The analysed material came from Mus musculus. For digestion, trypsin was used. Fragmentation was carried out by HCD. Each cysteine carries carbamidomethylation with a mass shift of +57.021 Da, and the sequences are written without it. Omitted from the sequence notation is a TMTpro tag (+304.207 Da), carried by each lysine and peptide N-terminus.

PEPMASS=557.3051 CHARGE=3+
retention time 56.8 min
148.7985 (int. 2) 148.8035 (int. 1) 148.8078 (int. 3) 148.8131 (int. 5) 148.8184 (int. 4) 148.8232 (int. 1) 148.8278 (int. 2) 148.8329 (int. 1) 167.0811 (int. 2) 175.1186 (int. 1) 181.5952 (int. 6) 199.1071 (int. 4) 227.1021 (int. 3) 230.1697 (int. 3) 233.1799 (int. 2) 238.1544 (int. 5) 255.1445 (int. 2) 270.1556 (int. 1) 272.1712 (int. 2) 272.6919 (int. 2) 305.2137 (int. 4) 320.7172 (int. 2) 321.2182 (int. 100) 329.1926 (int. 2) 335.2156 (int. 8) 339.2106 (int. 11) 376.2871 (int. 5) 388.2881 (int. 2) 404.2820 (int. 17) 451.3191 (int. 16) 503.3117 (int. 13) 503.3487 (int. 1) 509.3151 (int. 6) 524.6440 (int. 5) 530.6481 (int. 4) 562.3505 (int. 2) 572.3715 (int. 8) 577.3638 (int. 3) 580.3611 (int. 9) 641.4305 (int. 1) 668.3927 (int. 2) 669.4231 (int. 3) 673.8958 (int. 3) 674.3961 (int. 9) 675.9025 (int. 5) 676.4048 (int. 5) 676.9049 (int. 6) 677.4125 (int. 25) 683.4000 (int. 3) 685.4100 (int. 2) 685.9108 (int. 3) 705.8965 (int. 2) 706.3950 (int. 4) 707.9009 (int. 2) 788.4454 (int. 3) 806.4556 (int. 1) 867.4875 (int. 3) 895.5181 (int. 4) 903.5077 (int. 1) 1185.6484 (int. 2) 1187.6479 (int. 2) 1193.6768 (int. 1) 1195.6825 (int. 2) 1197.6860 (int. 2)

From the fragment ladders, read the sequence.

Neutral precursor mass: 1668.893 Da, from m/z 557.3051 at charge 3+.

y ions in order from the C-terminus, measured from water plus a proton (19.018):
y1 451.3191: +432.3013 = K(+304.21)
y2 580.3611: +129.0420 = E
y3 677.4125: +97.0514 = P
y4 806.4556: +129.0431 = E
y5 903.5077: +97.0521 = P
Spacing between the final y ion and MH+: 766.39 = unidentified residues

b fragments, read from the N-terminus, starting with one proton (1.007):
b1 404.2820: +403.2747 = V with the terminal +304.21
b2 503.3487: +99.0667 = V

The complement of y 903.5077 lies 264.05 from b 503.3487: unidentified residues

These steps get as far as VV[264.05 Da]PEPEK, leaving the gaps open.

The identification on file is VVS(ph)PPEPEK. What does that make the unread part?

The gap of 264.05 is S(ph)P, calculated 264.051.
The peptide's calculated mass is 1668.898 Da.

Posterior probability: 0.99
Peaks accounted for: 305.2137 tag ion, 339.2106 y3(2+), 376.2871 a1, 404.2820 b1, 451.3191 y1, 503.3487 b2, 524.6440 precursor-98(3+), 562.3505 y2-18, 572.3715 b3-98, 580.3611 y2, 669.4231 b4-98, 677.4125 y3, 788.4454 y4-18, 806.4556 y4, 895.5181 b6-98, 903.5077 y5